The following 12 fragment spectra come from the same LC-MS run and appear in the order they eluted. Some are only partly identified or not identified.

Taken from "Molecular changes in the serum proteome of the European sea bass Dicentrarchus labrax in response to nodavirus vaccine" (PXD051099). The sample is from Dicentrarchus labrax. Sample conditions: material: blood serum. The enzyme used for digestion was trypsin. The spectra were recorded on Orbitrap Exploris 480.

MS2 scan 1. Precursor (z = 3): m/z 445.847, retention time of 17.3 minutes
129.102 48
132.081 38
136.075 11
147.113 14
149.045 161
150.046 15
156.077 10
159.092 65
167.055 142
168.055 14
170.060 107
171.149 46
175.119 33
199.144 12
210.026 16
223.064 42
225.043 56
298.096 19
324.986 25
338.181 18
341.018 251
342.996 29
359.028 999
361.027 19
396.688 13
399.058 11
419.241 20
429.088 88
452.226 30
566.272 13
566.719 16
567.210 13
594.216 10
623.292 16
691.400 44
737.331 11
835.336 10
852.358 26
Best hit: WC(+57.02)HDNGNNYR
P(correct): 90%
Mods: carbamidomethylation on C2
Elemental formula: C55H74N20O18S
Explained intensity: 10%
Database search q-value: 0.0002
Peaks accounted for: 175.119 -> y1, 338.181 -> y2, 452.226 -> y3, 566.272 -> y4, 623.292 -> y5, 737.331 -> y6, 852.358 -> y7, 835.336 -> y7-17, 566.719 -> y9-17^2, 136.075 -> immonium Y, 159.092 -> immonium W

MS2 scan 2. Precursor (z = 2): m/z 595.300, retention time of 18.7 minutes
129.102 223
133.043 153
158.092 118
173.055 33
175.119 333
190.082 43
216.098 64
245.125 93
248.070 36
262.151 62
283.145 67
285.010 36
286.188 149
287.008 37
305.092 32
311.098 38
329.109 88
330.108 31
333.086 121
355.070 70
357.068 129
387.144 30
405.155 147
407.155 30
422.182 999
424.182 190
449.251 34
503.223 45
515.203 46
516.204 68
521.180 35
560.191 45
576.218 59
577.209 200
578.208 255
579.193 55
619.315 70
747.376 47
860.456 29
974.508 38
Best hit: NTNLQSGVSNR
P(correct): 98%
Mods: none
Elemental formula: C46H80N18O19
Explained intensity: 16%
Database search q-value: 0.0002
Peaks accounted for: 175.119 -> y1, 619.315 -> y6, 747.376 -> y7, 860.456 -> y8, 974.508 -> y9, 216.098 -> b2, 158.092 -> y1-17

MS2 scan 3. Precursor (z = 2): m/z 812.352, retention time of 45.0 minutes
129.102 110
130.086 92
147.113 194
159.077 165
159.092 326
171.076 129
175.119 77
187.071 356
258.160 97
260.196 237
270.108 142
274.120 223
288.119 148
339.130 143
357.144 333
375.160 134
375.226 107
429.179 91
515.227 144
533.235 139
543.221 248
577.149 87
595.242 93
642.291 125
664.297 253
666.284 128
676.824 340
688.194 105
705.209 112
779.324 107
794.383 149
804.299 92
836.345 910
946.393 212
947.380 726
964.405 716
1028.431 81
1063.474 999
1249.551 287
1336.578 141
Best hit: GETSWVQGDC(+57.02)EDIK
P(correct): 99%
Mods: carbamidomethylation on C10
Elemental formula: C67H102N18O27S
Explained intensity: 77%
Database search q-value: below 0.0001
Peaks accounted for: 147.113 -> y1, 260.196 -> y2, 375.226 -> y3, 664.297 -> y5, 779.324 -> y6, 836.345 -> y7, 964.405 -> y8, 1063.474 -> y9, 1249.551 -> y10, 1336.578 -> y11, 187.071 -> b2, 288.119 -> b3, 129.102 -> y1-18, 130.086 -> y1-17, 946.393 -> y8-18, 947.380 -> y8-17, 270.108 -> b3-18, 357.144 -> b4-18, 543.221 -> b5-18, 642.291 -> b6-18, 159.077 -> a2, 274.120 -> int SW, 159.092 -> immonium W

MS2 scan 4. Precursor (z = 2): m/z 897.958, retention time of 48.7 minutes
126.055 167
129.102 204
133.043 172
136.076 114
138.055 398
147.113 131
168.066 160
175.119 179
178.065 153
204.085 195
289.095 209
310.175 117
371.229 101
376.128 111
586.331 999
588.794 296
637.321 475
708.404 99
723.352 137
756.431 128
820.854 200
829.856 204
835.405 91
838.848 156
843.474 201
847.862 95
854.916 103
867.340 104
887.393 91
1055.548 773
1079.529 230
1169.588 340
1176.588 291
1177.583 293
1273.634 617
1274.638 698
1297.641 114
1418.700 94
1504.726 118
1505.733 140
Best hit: VGINNQNPDSGIPSNLR
P(correct): 90%
Mods: none
Elemental formula: C74H123N25O27
Explained intensity: 32%
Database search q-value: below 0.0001
Peaks accounted for: 175.119 -> y1, 586.331 -> y5, 756.431 -> y7, 843.474 -> y8, 1055.548 -> y10, 1169.588 -> y11, 1297.641 -> y12, 723.352 -> b7-17, 129.102 -> a2

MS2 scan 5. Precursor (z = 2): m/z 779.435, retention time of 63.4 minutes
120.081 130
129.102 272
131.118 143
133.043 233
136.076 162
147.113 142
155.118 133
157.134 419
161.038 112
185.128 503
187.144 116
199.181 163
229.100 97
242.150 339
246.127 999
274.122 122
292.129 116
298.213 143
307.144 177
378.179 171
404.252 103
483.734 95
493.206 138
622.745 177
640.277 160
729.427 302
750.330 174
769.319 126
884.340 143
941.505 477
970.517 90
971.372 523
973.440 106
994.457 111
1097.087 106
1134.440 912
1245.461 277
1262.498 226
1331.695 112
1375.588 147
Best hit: ILSGFVPDPESLKR
P(correct): 60%
Peaks accounted for: 729.427 -> y6, 941.505 -> y8, 1331.695 -> y12, 199.181 -> a2, 120.081 -> immonium F
Probable second peptide in the scan: ALLQYSDEFDAC(+57.02)K (2+, m/z 780.36): 147.113 -> y1, 185.128 -> b2, 298.213 -> b3, 307.144 -> y2, 378.179 -> y3, 493.206 -> y4, 640.277 -> y5, 769.319 -> y6, 884.340 -> y7, 971.372 -> y8, 1134.440 -> y9, 1262.498 -> y10, 1375.588 -> y11

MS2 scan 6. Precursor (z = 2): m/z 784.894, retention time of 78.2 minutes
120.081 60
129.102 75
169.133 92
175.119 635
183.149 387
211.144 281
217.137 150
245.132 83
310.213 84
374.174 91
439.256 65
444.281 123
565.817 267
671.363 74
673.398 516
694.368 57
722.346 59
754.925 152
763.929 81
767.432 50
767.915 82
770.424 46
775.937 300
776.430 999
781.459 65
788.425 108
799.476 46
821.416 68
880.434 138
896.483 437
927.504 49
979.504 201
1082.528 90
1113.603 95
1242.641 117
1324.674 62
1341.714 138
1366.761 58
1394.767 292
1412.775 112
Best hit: IMEINFVNDAQFK
P(correct): 90%
Mods: none
Elemental formula: C71H109N17O21S
Explained intensity: 10%
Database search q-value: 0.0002
Peaks accounted for: 722.346 -> y6, 821.416 -> y7, 1082.528 -> y9, 245.132 -> b2, 374.174 -> b3, 129.102 -> y1-18, 217.137 -> a2, 120.081 -> immonium F

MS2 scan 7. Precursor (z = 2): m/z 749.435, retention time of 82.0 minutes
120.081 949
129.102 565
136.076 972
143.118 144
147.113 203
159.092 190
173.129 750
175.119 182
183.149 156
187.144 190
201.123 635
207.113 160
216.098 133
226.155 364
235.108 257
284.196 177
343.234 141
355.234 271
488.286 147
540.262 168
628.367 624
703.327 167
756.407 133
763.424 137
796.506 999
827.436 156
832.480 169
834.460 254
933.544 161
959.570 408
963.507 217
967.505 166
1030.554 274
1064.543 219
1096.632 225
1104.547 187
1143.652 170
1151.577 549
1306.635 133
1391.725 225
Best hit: GIIALSDVAAVAGVNK
P(correct): 90%
Mods: none
Elemental formula: C66H116N18O21
Explained intensity: 14%
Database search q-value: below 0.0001
Peaks accounted for: 147.113 -> y1, 488.286 -> y5, 1030.554 -> y11, 284.196 -> b3, 355.234 -> b4, 129.102 -> y1-18, 143.118 -> a2
Probable second peptide in the scan: FSISTEASLDSTLK (2+, m/z 749.88): 235.108 -> b2, 763.424 -> y7, 834.460 -> y8, 1064.543 -> y10, 1151.577 -> y11

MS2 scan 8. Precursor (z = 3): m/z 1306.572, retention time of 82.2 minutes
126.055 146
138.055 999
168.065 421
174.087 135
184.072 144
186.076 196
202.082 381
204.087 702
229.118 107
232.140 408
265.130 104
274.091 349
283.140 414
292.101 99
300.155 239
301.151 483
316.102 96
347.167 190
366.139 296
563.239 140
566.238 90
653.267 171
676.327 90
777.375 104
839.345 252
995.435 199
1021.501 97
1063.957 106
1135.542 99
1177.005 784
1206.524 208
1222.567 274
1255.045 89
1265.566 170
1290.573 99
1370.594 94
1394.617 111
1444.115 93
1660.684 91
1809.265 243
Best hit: NSVPSLTSNMFC(+57.02)AGVPEGGKDSC(+57.02)QGDSGGPFTLTDDGR
P(correct): 90%
Mods: carbamidomethylation on C12 and carbamidomethylation on C23
Elemental formula: C160H249N47O62S3
Explained intensity: 51%
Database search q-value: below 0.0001
Peaks accounted for: 232.140 -> y2, 347.167 -> y3, 174.087 -> y3^2, 563.239 -> y5, 676.327 -> y6, 777.375 -> y7, 1021.501 -> y9, 1135.542 -> y11, 1222.567 -> y12, 1394.617 -> y14, 1063.957 -> y21^2, 1177.005 -> y23^2, 1255.045 -> y25^2, 1290.573 -> y26^2, 1370.594 -> y27^2, 1444.115 -> y28^2, 1660.684 -> y32^2, 1809.265 -> y35^2, 1206.524 -> y35^3, 202.082 -> b2, 301.151 -> b3, 184.072 -> b2-18, 283.140 -> b3-18

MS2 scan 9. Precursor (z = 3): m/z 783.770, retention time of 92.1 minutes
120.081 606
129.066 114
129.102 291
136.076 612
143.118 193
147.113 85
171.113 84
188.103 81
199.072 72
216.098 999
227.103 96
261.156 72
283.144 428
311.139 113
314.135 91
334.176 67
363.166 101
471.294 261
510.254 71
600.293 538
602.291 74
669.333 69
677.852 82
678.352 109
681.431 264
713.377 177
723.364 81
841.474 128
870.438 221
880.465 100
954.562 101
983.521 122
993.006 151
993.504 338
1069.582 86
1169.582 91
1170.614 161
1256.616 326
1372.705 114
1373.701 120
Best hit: AVYYLNNERFTIAIPLPLGGK
P(correct): 90%
Mods: none
Elemental formula: C111H173N27O29
Explained intensity: 32%
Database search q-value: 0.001
Peaks accounted for: 147.113 -> y1, 261.156 -> y3, 471.294 -> y5, 681.431 -> y7, 171.113 -> b2, 334.176 -> b3, 129.102 -> y1-18, 143.118 -> a2, 120.081 -> immonium F, 136.076 -> immonium Y

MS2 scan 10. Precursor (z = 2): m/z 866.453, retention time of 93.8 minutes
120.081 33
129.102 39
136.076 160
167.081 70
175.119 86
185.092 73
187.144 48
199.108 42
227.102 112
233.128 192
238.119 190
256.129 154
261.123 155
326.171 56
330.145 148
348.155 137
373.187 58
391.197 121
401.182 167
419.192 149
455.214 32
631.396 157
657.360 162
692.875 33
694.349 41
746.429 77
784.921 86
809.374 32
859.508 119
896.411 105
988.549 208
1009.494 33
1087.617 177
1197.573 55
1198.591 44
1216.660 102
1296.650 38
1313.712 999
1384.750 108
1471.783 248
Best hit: YPSAPEVELDMLVIR
P(correct): 99%
Mods: none
Elemental formula: C78H126N18O24S
Explained intensity: 90%
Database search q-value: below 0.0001
Peaks accounted for: 175.119 -> y1, 631.396 -> y5, 746.429 -> y6, 859.508 -> y7, 988.549 -> y8, 1087.617 -> y9, 1216.660 -> y10, 1313.712 -> y11, 657.360 -> y11^2, 1384.750 -> y12, 692.875 -> y12^2, 1471.783 -> y13, 784.921 -> y14^2, 261.123 -> b2, 348.155 -> b3, 419.192 -> b4, 330.145 -> b3-18, 401.182 -> b4-18, 233.128 -> a2, 391.197 -> a4, 167.081 -> int PS-18, 185.092 -> int PS, 199.108 -> int PE-28, 227.102 -> int PE, 238.119 -> int PSA-18, 256.129 -> int PSA, 326.171 -> int PEV, 455.214 -> int PEVE, 136.076 -> immonium Y
Probable second peptide in the scan: TLQGAVSPM(+15.99)TDSVVSTISDATAEFR (3+, m/z 867.09): 694.349 -> y6, 809.374 -> y7, 896.411 -> y8, 1009.494 -> y9, 1197.573 -> y11, 1296.650 -> y12

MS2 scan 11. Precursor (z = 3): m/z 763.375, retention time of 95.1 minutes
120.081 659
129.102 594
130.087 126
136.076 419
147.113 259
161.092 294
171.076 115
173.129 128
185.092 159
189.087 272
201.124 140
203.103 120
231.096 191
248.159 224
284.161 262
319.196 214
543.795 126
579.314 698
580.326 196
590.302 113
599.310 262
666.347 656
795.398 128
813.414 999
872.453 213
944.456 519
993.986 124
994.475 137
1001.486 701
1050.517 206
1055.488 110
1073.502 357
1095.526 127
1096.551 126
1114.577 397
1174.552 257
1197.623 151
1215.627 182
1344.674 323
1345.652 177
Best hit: TSLEGRIDELTEMFSPYATK
P(correct): 99%
Mods: none
Elemental formula: C100H158N24O35S
Explained intensity: 90%
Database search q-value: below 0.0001
Peaks accounted for: 147.113 -> y1, 248.159 -> y2, 319.196 -> y3, 579.314 -> y5, 666.347 -> y6, 813.414 -> y7, 944.456 -> y8, 1073.502 -> y9, 1174.552 -> y10, 993.986 -> y17^2, 1050.517 -> y18^2, 189.087 -> b2, 872.453 -> b8, 1001.486 -> b9, 1114.577 -> b10, 1215.627 -> b11, 1344.674 -> b12, 129.102 -> y1-18, 130.087 -> y1-17, 795.398 -> y7-18, 1055.488 -> y9-18, 171.076 -> b2-18, 284.161 -> b3-18, 1096.551 -> b10-18, 1197.623 -> b11-18, 599.310 -> b11-18^2, 161.092 -> a2, 173.129 -> int SL-28, 185.092 -> int SP, 201.124 -> int SL, 120.081 -> immonium F, 136.076 -> immonium Y

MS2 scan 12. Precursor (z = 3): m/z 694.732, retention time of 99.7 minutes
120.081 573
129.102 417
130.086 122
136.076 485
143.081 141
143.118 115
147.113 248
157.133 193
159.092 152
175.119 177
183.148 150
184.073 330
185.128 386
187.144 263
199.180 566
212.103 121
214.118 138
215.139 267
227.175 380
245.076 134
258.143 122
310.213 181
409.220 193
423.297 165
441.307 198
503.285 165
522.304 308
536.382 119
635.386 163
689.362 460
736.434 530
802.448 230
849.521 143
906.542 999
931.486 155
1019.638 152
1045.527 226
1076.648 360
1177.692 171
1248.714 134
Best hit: IILTIIELQNEIWDLQK
P(correct): 99%
Mods: none
Elemental formula: C97H160N22O28
Explained intensity: 35%
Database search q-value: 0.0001
Peaks accounted for: 147.113 -> y1, 503.285 -> y4, 689.362 -> y5, 802.448 -> y6, 931.486 -> y7, 1045.527 -> y8, 227.175 -> b2, 441.307 -> b4, 129.102 -> y1-18, 130.086 -> y1-17, 258.143 -> y2-17, 423.297 -> b4-18, 536.382 -> b5-18, 199.180 -> a2, 159.092 -> immonium W